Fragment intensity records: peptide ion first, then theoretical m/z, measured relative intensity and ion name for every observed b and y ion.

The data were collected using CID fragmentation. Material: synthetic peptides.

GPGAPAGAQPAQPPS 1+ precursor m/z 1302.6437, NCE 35
380.19[1%] <b(5)>
428.21[1%] <y(4)>
451.23[2%] <b(6)>
499.25[1%] <y(5)>
508.25[1%] <b(7)>
579.29[5%] <b(8)>
596.30[6%] <y(6)>
707.35[13%] <b(9)>
724.36[2%] <y(7)>
795.40[1%] <y(8)>
804.40[2%] <b(10)>
852.42[1%] <y(9)>
875.44[8%] <b(11)>
923.46[1%] <y(10)>
1003.50[100%] <b(12)>
1020.51[15%] <y(11)>
1091.55[1%] <y(12)>
1100.55[5%] <b(13)>
1148.57[4%] <y(13)>
1197.60[2%] <b(14)>
1245.62[1%] <y(14)>

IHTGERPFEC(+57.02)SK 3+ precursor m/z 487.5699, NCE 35
147.11[1%] <y(1)>
205.11[1%] <b(4)²⁺>
234.14[9%] <y(2)>
251.15[33%] <b(2)>
262.11[1%] <y(4)²⁺>
269.63[1%] <b(5)²⁺>
335.65[1%] <y(5)²⁺>
347.69[2%] <b(6)²⁺>
352.20[3%] <b(3)>
384.17[1%] <y(6)²⁺>
394.18[1%] <y(3)>
396.21[1%] <b(7)²⁺>
462.22[2%] <y(7)²⁺>
469.75[2%] <b(8)²⁺>
523.22[1%] <y(4)>
526.75[1%] <y(8)²⁺>
534.27[1%] <b(9)²⁺>
538.26[1%] <b(5)>
555.26[13%] <y(9)²⁺>
605.78[100%] <y(10)²⁺>
614.28[1%] <b(10)²⁺>
657.80[4%] <b(11)²⁺>
670.29[1%] <y(5)>
674.31[7%] <y(11)²⁺>
694.36[1%] <b(6)>
767.34[3%] <y(6)>
923.44[1%] <y(7)>
1067.53[1%] <b(9)>

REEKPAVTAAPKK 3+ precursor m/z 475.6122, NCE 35
147.11[8%] <y(1)>
208.10[1%] <b(3)²⁺>
222.15[1%] <y(4)²⁺>
257.67[1%] <y(5)²⁺>
272.15[1%] <b(4)²⁺>
275.21[2%] <y(2)>
286.15[4%] <b(2)>
308.19[3%] <y(6)²⁺>
320.67[6%] <b(5)²⁺>
356.19[26%] <b(6)²⁺>
372.26[12%] <y(3)>
393.25[2%] <y(8)²⁺>
405.73[63%] <b(7)²⁺>
415.19[13%] <b(3)>
441.77[39%] <y(9)²⁺>
443.30[23%] <y(4)>
456.25[14%] <b(8)²⁺>
491.77[7%] <b(9)²⁺>
505.82[5%] <y(10)²⁺>
514.33[23%] <y(5)>
527.29[39%] <b(10)²⁺>
543.29[38%] <b(4)>
570.34[5%] <y(11)²⁺>
575.81[20%] <b(11)²⁺>
615.38[52%] <y(6)>
634.86[1%] <y(12)²⁺>
639.86[87%] <b(12)²⁺>
640.34[100%] <b(5)>
711.38[4%] <b(6)>
714.45[15%] <y(7)>
785.49[3%] <y(8)>
810.45[6%] <b(7)>
882.54[3%] <y(9)>
911.49[1%] <b(8)>
982.53[4%] <b(9)>
1053.57[38%] <b(10)>

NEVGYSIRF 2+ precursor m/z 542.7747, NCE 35
166.09[2%] <y(1)>
244.09[46%] <b(2)>
322.19[12%] <y(2)>
343.16[61%] <b(3)>
343.19[61%] <y(5)²⁺>
371.70[1%] <y(6)²⁺>
400.18[10%] <b(4)>
421.23[2%] <y(7)²⁺>
435.27[8%] <y(3)>
460.24[44%] <b(8)²⁺>
485.75[2%] <y(8)²⁺>
522.30[26%] <y(4)>
563.25[9%] <b(5)>
650.28[3%] <b(6)>
685.37[16%] <y(5)>
742.39[100%] <y(6)>
763.36[2%] <b(7)>
841.46[71%] <y(7)>
919.46[8%] <b(8)>
970.50[1%] <y(8)>

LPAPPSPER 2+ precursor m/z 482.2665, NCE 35
175.12[2%] <y(1)>
211.14[14%] <b(2)>
244.63[1%] <y(4)²⁺>
282.18[17%] <b(3)>
293.15[3%] <y(5)²⁺>
304.16[1%] <y(2)>
341.68[100%] <y(6)²⁺>
377.20[15%] <y(7)²⁺>
379.23[2%] <b(4)>
401.21[2%] <y(3)>
425.72[47%] <y(8)²⁺>
476.29[1%] <b(5)>
488.25[1%] <y(4)>
563.32[1%] <b(6)>
585.30[27%] <y(5)>
660.37[1%] <b(7)>
682.35[50%] <y(6)>
753.39[29%] <y(7)>
789.41[2%] <b(8)>
850.44[2%] <y(8)>

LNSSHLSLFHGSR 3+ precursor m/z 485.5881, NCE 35
160.09[1%] <y(3)²⁺>
175.12[6%] <y(1)>
228.13[100%] <b(2)>
228.62[100%] <y(4)²⁺>
262.15[5%] <y(2)>
270.13[2%] <b(5)²⁺>
302.15[20%] <y(5)²⁺>
315.17[12%] <b(3)>
319.17[88%] <y(3)>
326.67[1%] <b(6)²⁺>
358.70[12%] <y(6)²⁺>
370.19[2%] <b(7)²⁺>
402.20[47%] <b(4)>
402.21[47%] <y(7)²⁺>
426.73[6%] <b(8)²⁺>
456.23[78%] <y(4)>
458.75[64%] <y(8)²⁺>
500.27[3%] <b(9)²⁺>
527.28[83%] <y(9)²⁺>
539.26[13%] <b(5)>
570.80[86%] <y(10)²⁺>
597.31[9%] <b(11)²⁺>
603.30[35%] <y(5)>
652.34[11%] <b(6)>
716.38[13%] <y(6)>
739.37[16%] <b(7)>
803.42[44%] <y(7)>
852.46[14%] <b(8)>
916.50[17%] <y(8)>
999.53[18%] <b(9)>
1053.56[1%] <y(9)>
1140.59[1%] <y(10)>

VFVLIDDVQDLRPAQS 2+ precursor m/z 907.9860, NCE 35
305.15[1%] <y(3)>
346.21[2%] <b(3)>
402.20[42%] <y(4)>
459.30[2%] <b(4)>
507.27[1%] <y(9)²⁺>
558.30[44%] <y(5)>
564.79[1%] <y(10)²⁺>
572.38[3%] <b(5)>
622.30[1%] <y(11)²⁺>
671.38[11%] <y(6)>
687.41[2%] <b(6)>
707.39[1%] <b(12)²⁺>
735.38[1%] <y(13)²⁺>
755.92[1%] <b(13)²⁺>
784.92[2%] <y(14)²⁺>
786.41[16%] <y(7)>
791.44[1%] <b(14)²⁺>
802.43[4%] <b(7)>
855.46[6%] <b(15)²⁺>
858.45[1%] <y(15)²⁺>
901.50[1%] <b(8)>
914.47[5%] <y(8)>
1013.54[3%] <y(9)>
1029.56[8%] <b(9)>
1128.56[4%] <y(10)>
1144.59[8%] <b(10)>
1243.59[10%] <y(11)>
1257.67[30%] <b(11)>
1356.68[4%] <y(12)>
1413.77[100%] <b(12)>
1469.76[2%] <y(13)>
1510.83[1%] <b(13)>
1568.83[1%] <y(14)>
1581.86[2%] <b(14)>

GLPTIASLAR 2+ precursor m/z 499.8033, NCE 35
171.11[2%] <b(2)>
175.12[1%] <y(1)>
246.16[3%] <y(2)>
259.16[1%] <y(5)²⁺>
268.17[1%] <b(3)>
359.24[2%] <y(3)>
366.22[1%] <y(7)²⁺>
369.21[1%] <b(4)>
414.75[100%] <y(8)²⁺>
446.27[5%] <y(4)>
471.29[1%] <y(9)²⁺>
482.30[9%] <b(5)>
517.31[13%] <y(5)>
553.33[4%] <b(6)>
630.39[1%] <y(6)>
640.37[2%] <b(7)>
731.44[1%] <y(7)>
753.45[3%] <b(8)>
824.49[1%] <b(9)>
828.49[6%] <y(8)>

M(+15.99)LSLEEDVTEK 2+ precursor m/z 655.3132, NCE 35
261.13[30%] <b(2)>
276.16[2%] <y(2)>
296.15[1%] <y(5)²⁺>
348.16[12%] <b(3)>
377.20[18%] <y(3)>
425.20[2%] <y(7)²⁺>
461.24[3%] <b(4)>
476.27[10%] <y(4)>
525.25[2%] <y(9)²⁺>
581.80[1%] <y(10)²⁺>
590.29[9%] <b(5)>
591.30[18%] <y(5)>
719.33[4%] <b(6)>
720.34[34%] <y(6)>
834.35[5%] <b(7)>
849.38[55%] <y(7)>
933.42[8%] <b(8)>
962.47[48%] <y(8)>
1034.47[2%] <b(9)>
1049.50[100%] <y(9)>
1162.58[3%] <y(10)>
1163.51[5%] <b(10)>